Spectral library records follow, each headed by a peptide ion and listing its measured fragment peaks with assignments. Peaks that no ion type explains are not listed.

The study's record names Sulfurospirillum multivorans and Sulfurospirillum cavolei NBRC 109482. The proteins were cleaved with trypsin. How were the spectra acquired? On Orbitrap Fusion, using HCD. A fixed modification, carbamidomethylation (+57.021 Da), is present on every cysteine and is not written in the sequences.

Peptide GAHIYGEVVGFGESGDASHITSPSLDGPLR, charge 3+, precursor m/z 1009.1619
266.125|100 b3
442.278|64 y4
1324.638|59 y26^2 M+1
379.209|53 b4
1042.554|47 y10
1243.107|35 y25^2 M+1
1051.006|32 y21^2 M+1
854.474|27 y8
1324.137|26 y26^2
110.071|23 Imm-H
1100.540|23 y22^2 M+1
542.273|21 b5
1050.504|20 y21^2
827.406|19 b8
351.214|18 a4
941.506|17 y9
1155.637|17 y11
248.114|17 b3-H2O
966.809|16 y28^3 M+1
926.475|16 b9
728.337|14 b7
1100.039|14 y22^2
1150.074|13 y23^2 M+1
1242.606|12 y25^2
251.150|9 int(HI)
1149.572|8 y23^2
936.424|8 b19^2 M+1
948.459|8 y19^2
223.155|7 int(HI-CO)
175.119|7 y1
1292.697|7 y12
992.967|7 b20^2 M+1
514.278|6 a5
1003.492|6 p-NH3^3
855.929|6 y17^2 M+1
646.852|6 y12^2
599.294|6 b6
1315.634|6 y26-NH3^2
935.922|6 b19^2
1021.995|6 y20^2
966.475|5 y28^3
855.428|5 y17^2
992.463|5 b20^2
1130.564|4 b11
1379.729|4 y13
983.497|4 b10
799.413|4 a8
1234.102|4 y25-NH3^2
1380.675|4 y27^2
286.140|4 int(GEV)
1042.000|3 y21-NH3^2
1450.766|3 y14
Conf.: 0.99